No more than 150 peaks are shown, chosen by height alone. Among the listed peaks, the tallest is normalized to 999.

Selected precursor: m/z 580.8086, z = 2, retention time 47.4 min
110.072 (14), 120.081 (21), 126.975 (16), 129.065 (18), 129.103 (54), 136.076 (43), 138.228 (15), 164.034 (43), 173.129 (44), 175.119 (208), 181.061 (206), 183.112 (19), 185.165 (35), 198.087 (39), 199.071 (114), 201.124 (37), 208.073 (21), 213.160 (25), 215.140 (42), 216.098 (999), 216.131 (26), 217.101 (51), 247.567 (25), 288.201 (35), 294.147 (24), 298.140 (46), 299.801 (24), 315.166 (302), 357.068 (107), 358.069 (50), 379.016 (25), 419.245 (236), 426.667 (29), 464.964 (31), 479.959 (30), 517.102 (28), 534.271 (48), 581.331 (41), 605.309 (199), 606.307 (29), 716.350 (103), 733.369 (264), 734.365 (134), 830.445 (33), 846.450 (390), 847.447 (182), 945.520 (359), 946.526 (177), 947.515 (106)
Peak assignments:
175.119,y1 +R
288.201,y2 +L
419.245,y3 +M
534.271,y4 +D
605.309,y5 +A
733.369,y6 +Q
846.450,y7 +L
945.520,y8 +V
216.098,b2 +SQ
315.166,b3 +V
198.087,b2-H2O
199.071,b2-NH3
298.140,b3-NH3
185.165,internal-VL-CO
213.160,internal-VL
217.101,b2 isotope
606.307,y5 isotope
734.365,y6 isotope
847.447,y7 isotope
946.526,y8 isotope
Putative IDs: {"SQVLQADMLR": "99%"}
Calculated mass: 1159.6019 Da; Matched intensity: 75%; Backbone bonds with an ion: 8 of 9; Protein's organism: Homo sapiens; Observed mass: 1159.603 Da; Order taken from the database: S1-Q2

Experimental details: Species: Homo sapiens. Fragmentation | HCD.